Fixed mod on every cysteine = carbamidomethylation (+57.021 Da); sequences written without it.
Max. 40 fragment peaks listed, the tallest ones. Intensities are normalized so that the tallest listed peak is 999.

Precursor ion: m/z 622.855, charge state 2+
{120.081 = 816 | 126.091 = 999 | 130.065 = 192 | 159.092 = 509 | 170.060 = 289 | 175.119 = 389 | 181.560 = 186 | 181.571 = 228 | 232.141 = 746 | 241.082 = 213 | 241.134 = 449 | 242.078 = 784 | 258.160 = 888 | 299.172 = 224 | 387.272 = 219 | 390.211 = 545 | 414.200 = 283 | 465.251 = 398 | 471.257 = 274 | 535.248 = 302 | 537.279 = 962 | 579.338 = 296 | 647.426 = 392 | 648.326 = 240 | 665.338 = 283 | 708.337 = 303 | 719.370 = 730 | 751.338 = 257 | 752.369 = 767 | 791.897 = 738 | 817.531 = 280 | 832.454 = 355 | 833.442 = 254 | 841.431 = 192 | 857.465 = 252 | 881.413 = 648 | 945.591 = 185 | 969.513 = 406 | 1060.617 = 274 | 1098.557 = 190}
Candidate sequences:
1. SPDQK(ac)FIVIR: very high
Formula: C57H93N15O16
Intensity explained: 23%
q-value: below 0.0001
Protein: DSC E3 ubiquitin ligase complex subunit 3 (DSC3, Q12015)
Protein's organism: Saccharomyces cerevisiae
Fragment assignments: 175.119: y1, 387.272: y3, 647.426: y5, 817.531: y6, 945.591: y7, 1060.617: y8, 579.338: y9^2, 120.081: imm. F, 126.091: imm. K(ac)-NH3

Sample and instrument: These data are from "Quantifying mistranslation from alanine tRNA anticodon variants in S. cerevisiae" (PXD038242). The sample derives from Saccharomyces cerevisiae. Experimental condition: material: cells; medium: medium lacking leucine and uracil. Protease: trypsin. The peptide ions were fragmented by HCD; the mass spectrometer was Orbitrap Eclipse.